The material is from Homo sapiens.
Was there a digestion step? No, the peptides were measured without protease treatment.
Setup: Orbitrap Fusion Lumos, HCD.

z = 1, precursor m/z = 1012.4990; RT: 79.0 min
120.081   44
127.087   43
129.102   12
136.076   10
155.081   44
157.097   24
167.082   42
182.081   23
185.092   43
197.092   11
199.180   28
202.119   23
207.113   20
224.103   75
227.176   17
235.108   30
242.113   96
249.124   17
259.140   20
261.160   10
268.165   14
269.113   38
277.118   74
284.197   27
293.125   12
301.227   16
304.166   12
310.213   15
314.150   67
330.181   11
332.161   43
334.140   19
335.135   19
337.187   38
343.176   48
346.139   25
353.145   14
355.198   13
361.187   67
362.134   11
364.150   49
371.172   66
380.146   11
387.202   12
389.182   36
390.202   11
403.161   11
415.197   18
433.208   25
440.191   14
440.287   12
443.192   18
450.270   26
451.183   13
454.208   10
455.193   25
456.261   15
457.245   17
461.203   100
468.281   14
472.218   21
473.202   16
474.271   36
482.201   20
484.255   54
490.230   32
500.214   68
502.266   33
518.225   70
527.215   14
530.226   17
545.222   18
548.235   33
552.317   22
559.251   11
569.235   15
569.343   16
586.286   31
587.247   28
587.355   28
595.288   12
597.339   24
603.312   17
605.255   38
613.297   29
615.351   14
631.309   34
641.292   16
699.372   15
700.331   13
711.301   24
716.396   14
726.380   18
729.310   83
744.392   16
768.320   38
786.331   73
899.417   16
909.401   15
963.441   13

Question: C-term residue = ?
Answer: Tyrosine (Y)

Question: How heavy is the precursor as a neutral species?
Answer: Taking the proton mass 1.00728 off the m/z and then multiplying by 1 gives 1011.492 Da.

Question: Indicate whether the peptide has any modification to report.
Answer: No modification to report.

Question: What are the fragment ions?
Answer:
m/z 182.08: y1 +Y
m/z 269.11: y2 +S
m/z 545.22: y4 +FE
m/z 729.31: y6 +PS
m/z 786.33: y7 +G
m/z 899.42: y8 +L
m/z 227.18: b2 +LL
m/z 284.20: b3 +G
m/z 468.28: b5 +PS
m/z 615.35: b6 +F
m/z 744.39: b7 +E
m/z 380.15: y3-H2O
m/z 527.22: y4-H2O
m/z 711.30: y6-H2O
m/z 768.32: y7-H2O
m/z 450.27: b5-H2O
m/z 597.34: b6-H2O
m/z 726.38: b7-H2O
m/z 199.18: a2
m/z 440.29: a5
m/z 587.36: a6
m/z 716.40: a7
m/z 120.08: immonium F
m/z 136.08: immonium Y

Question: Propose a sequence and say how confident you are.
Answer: LLGPSFESY (0.99)

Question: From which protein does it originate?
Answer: Endothelial PAS domain-containing protein 1 (EPAS1, Q99814), residues 826 to 834.

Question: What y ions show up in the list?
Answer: y1, y2, y4, y6, y7 and y8.

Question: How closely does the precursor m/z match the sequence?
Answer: A theoretical m/z of 1012.4986 puts the error at +0.4 ppm.

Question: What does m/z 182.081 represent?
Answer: The ion y1 gives the peak at m/z 182.081; it corresponds to the last residue (Y), charge 1+.